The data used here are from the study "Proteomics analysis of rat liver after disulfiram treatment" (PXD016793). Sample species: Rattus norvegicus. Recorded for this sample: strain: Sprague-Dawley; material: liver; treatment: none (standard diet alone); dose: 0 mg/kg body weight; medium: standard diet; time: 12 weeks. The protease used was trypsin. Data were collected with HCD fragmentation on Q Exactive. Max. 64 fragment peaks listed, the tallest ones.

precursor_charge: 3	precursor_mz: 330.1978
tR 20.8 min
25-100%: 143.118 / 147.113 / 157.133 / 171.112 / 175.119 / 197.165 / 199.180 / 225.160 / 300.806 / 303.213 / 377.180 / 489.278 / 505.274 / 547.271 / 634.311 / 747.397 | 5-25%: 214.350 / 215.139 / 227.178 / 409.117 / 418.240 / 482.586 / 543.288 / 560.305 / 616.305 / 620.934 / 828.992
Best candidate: KILESDRK [99%]
PTMs: none | Calculated monoisotopic mass: 987.5713 Da | Precursor error: +0.3 ppm | Intensity explained: 33% | Bonds covered: 6 of 7 | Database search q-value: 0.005 | Protein: Carbamoyl-phosphate synthase [ammonia], mitochondrial (Cps1, P07756) | Organism: Rattus norvegicus | Order not shown by the fragments: K1-I2
Fragment matches:
147.113  y1
225.160  b2-NH3
303.213  y2
418.240  y3
505.274  y4
616.305  y5-H2O
634.311  y5
747.397  y6